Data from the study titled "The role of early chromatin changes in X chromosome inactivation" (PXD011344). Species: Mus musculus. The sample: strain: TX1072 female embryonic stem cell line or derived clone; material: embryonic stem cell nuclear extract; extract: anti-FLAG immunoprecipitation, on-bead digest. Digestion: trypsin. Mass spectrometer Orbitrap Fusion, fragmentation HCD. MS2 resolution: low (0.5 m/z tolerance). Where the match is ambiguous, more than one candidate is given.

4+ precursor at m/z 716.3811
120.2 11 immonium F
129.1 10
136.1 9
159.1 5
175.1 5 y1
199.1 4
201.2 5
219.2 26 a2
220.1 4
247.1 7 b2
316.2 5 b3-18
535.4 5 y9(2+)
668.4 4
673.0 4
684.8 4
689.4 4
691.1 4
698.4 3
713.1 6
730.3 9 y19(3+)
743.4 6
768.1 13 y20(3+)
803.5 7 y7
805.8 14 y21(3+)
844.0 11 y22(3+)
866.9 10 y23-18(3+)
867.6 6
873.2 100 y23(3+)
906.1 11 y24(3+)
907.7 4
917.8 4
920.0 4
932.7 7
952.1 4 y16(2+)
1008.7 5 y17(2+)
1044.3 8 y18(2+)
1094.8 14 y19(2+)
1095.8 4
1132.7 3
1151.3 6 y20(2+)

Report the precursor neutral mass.
The expression (m/z − 1.00728) × 4 evaluates to 2861.495 Da.

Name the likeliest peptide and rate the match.
#1 FVSDLLTALFRDSIQSHEESLSVLR, high

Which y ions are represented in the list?
y1, y7, y9, y16, y17, y18, y19, y20, y21, y22, y23 and y24.

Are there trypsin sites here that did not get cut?
1 missed: after R11.